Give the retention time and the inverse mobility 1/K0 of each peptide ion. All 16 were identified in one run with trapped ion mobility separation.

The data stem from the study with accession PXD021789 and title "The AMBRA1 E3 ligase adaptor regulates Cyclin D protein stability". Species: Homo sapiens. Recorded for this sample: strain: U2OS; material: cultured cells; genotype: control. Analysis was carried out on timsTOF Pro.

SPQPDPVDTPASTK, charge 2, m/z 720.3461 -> 1/K0 1.004, RT 8.9 min
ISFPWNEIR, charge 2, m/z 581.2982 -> 1/K0 0.922, RT 26.2 min
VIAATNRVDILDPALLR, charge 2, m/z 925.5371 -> 1/K0 1.240, RT 25.6 min
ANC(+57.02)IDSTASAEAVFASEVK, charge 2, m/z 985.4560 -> 1/K0 1.169, RT 22.9 min
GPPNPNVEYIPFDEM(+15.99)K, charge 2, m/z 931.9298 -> 1/K0 1.132, RT 21.5 min
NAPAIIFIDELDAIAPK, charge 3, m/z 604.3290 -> 1/K0 0.925, RT 38.9 min
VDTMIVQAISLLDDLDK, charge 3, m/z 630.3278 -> 1/K0 0.932, RT 42.4 min
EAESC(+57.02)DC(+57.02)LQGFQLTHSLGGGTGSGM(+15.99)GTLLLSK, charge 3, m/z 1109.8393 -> 1/K0 1.114, RT 25.5 min
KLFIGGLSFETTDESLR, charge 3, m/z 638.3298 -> 1/K0 0.860, RT 25.6 min
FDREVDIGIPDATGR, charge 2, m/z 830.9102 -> 1/K0 1.076, RT 18.8 min
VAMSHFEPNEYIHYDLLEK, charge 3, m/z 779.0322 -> 1/K0 1.056, RT 24.0 min
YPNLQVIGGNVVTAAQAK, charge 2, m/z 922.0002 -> 1/K0 1.228, RT 23.9 min
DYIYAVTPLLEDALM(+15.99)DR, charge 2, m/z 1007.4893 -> 1/K0 1.204, RT 36.1 min
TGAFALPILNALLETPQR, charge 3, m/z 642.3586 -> 1/K0 0.907, RT 40.8 min
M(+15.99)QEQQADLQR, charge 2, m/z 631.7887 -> 1/K0 0.910, RT 2.4 min
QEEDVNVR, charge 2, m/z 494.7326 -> 1/K0 0.854, RT 2.6 min